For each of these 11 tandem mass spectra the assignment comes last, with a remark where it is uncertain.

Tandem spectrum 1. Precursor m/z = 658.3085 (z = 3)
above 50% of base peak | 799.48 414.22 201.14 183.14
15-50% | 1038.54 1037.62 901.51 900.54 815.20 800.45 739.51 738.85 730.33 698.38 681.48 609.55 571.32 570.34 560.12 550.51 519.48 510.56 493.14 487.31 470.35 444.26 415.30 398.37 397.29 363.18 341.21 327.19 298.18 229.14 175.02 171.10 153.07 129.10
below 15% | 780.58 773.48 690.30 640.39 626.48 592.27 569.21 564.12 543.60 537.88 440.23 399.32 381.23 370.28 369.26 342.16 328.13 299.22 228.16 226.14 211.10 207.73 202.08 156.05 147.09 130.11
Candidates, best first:
1) EVST(+79.97)PQDVHTTQGVPAAR 0.55
2) EVS(+79.97)TPQDVHTTQGVPAAR 0.45
The site of the modification is ambiguous.
Annotated peaks under the best match:
175.02	y1
201.14	a2
207.73	y4^2+
211.10	b2-H2O
228.16	y2-H2O
229.14	b2
298.18	b3-H2O
414.22	y4
415.30	y4 iso1
519.48	y10^2+
570.34	y6
571.32	y6 iso1
626.48	y12^2+
690.30	y13^2+
698.38	y7
738.85	y14^2+
780.58	b14^2+ or y15-H3PO4^2+
799.48	y8
800.45	y8 iso1
815.20	b16-H3PO4^2+
900.54	y9
901.51	y9 iso1
1037.62	y10
1038.54	y10 iso1

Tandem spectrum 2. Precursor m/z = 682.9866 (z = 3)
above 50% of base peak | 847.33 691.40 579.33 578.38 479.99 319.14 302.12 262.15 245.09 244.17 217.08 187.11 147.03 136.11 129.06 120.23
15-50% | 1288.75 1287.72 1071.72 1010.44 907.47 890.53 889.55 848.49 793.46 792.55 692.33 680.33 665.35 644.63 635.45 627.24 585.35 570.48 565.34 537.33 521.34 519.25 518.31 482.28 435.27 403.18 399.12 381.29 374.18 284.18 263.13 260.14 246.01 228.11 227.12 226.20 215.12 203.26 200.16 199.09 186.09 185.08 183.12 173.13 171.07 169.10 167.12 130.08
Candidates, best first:
1) FNGEDVDTIS(+79.97)PTLGFNIK 0.95
Annotated peaks:
120.23	immonium F
147.03	y1
260.14	y2
262.15	b2
319.14	b3
374.18	y3
521.34	y4
578.38	y5
585.35	y10^2+
691.40	y6
792.55	y7
889.55	y8

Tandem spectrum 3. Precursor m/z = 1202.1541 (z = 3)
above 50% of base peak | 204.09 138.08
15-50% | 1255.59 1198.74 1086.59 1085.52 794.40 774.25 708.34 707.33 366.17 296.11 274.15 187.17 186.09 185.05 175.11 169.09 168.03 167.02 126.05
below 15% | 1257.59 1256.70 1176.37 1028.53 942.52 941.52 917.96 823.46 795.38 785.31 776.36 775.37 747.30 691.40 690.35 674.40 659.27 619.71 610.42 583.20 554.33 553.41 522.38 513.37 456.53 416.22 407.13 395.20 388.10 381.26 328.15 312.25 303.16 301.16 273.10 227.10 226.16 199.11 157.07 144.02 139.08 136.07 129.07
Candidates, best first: unknown

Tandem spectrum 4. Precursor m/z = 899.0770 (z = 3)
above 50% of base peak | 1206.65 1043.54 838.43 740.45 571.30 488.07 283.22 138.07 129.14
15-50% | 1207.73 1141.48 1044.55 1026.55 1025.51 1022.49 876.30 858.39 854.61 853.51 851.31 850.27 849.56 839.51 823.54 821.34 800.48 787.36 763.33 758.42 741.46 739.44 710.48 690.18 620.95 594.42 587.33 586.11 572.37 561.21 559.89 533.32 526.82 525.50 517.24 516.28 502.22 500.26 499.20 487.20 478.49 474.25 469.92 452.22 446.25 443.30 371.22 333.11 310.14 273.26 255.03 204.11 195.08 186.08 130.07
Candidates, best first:
1) GAHAHSGPTSAGSSSVPSPGQPGS(+79.97)PSVSK 0.65
2) GAHAHSGPTSAGSSSVPSPGQPGSPS(+79.97)VSK 0.20
3) GAHAHSGPTSAGSSSVPS(+79.97)PGQPGSPSVSK 0.10
The site of the modification is ambiguous.
Annotated peaks under the best match:
129.14	b2
333.11	y3
474.25	b5
488.07	b11^2+
516.28	b12^2+
559.89	b13^2+
740.45	y8-H3PO4 or y16-H3PO4^2+
787.36	y25^3+
838.43	y8
839.51	y8 iso1
1206.65	y13-H3PO4
1207.73	y13-H3PO4 iso1

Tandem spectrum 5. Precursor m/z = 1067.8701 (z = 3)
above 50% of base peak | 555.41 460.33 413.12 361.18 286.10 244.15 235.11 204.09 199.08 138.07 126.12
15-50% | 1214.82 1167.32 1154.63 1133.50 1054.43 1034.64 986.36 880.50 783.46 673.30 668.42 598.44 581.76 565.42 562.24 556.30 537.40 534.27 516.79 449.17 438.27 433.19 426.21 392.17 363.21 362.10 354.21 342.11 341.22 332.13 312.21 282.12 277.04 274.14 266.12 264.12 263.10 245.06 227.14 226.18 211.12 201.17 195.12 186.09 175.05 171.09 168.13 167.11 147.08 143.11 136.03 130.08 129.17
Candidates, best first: unknown

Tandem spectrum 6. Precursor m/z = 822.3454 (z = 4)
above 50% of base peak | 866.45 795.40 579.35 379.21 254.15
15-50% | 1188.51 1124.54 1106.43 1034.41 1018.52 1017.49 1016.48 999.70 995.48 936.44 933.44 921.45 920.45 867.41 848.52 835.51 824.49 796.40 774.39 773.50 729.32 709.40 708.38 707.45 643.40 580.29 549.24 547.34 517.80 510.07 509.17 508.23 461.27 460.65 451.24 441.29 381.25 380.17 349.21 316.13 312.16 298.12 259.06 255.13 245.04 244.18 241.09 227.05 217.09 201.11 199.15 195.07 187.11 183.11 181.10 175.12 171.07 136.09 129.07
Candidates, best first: unassigned

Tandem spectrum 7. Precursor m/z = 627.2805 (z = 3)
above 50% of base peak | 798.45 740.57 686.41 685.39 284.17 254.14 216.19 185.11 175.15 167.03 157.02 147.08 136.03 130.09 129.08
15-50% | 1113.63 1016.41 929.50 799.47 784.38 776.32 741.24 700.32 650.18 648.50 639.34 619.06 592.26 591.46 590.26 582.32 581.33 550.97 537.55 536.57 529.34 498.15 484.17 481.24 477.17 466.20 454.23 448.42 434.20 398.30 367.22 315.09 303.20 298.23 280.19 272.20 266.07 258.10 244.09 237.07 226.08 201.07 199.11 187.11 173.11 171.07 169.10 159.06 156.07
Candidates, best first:
1) TNSPSIS(+79.97)PSMLSNAEHK 0.95
Annotated peaks:
147.08	y1
216.19	b2
284.17	y2
303.20	b3
484.17	y4
650.18	b13-H3PO4^2+
685.39	y6
686.41	y6 iso1
741.24	y13^2+
798.45	y7
799.47	y7 iso1
929.50	y8
1016.41	y9
1113.63	y10

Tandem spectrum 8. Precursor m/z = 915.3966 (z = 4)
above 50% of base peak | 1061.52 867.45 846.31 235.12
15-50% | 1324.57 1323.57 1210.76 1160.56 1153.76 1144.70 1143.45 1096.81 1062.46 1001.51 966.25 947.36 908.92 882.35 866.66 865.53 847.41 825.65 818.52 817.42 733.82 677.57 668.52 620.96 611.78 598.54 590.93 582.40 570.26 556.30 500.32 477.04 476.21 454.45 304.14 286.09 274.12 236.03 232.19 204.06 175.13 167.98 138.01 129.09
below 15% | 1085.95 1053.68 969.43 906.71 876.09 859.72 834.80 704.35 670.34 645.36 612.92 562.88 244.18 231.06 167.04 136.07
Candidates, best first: no reliable match

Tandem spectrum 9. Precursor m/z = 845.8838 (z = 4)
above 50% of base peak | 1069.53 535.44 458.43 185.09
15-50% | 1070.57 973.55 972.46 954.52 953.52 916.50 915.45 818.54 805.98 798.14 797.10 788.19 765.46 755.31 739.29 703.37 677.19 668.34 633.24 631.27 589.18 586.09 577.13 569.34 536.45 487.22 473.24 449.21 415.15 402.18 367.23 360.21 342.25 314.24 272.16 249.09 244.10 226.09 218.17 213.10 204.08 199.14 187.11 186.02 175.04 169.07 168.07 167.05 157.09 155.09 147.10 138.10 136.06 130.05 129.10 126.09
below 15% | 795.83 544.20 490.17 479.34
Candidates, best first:
1) ALETM(+15.99)AEQTTDVVHS(+79.97)PSTDTTPGPDTEAALAK 0.45
2) ALETM(+15.99)AEQTTDVVHSPSTDTT(+79.97)PGPDTEAALAK 0.15
3) ALETM(+15.99)AEQT(+79.97)TDVVHSPSTDTTPGPDTEAALAK 0.10
4) ALETM(+15.99)AEQTT(+79.97)DVVHSPSTDTTPGPDTEAALAK 0.10
5) none of these 0.20
The site of the modification is ambiguous.
Annotated peaks under the best match:
129.10	y1-H2O
147.10	y1
157.09	a2
167.05	b2-H2O
185.09	b2
218.17	y2
314.24	b3
402.18	y4
415.15	b4
458.43	y9^2+
473.24	y5
535.44	y11^2+
544.20	b5-H2O
633.24	b6
703.37	y7
788.19	y16^2+
818.54	y8
915.45	y9
916.50	y9 iso1
972.46	y10
973.55	y10 iso1
1069.53	y11
1070.57	y11 iso1

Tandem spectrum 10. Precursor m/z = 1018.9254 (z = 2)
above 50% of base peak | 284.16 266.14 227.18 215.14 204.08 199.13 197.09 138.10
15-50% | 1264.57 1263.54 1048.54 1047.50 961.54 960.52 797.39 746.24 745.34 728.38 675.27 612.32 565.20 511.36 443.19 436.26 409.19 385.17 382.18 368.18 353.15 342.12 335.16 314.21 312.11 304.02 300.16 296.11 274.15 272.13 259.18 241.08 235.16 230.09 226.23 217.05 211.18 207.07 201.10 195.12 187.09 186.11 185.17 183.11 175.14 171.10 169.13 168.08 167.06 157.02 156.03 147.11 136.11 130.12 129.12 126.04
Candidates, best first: no confident match

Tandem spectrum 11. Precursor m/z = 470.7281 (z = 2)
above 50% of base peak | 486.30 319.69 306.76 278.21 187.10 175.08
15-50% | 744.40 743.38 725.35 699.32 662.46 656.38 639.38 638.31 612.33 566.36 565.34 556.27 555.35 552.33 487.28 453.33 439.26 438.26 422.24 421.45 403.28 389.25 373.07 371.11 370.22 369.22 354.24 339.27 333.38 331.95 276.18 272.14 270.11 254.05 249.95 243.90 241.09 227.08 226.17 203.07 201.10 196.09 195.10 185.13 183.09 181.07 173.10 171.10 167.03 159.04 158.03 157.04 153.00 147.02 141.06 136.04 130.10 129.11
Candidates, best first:
1) VSTS(+79.97)PLTR 0.90
Annotated peaks:
157.04	y1-H2O
159.04	a2
175.08	y1
187.10	b2
243.90	y4^2+
270.11	b3-H2O
276.18	y2
389.25	y3
486.30	y4
487.28	y4 iso1
552.33	b5
555.35	y5-H3PO4
656.38	y6-H3PO4
743.38	y7-H3PO4
744.40	y7-H3PO4 iso1

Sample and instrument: organism=Mus musculus. Instrument: Orbitrap Fusion Lumos. Fragments were measured at unit resolution, so match them within 0.5 m/z.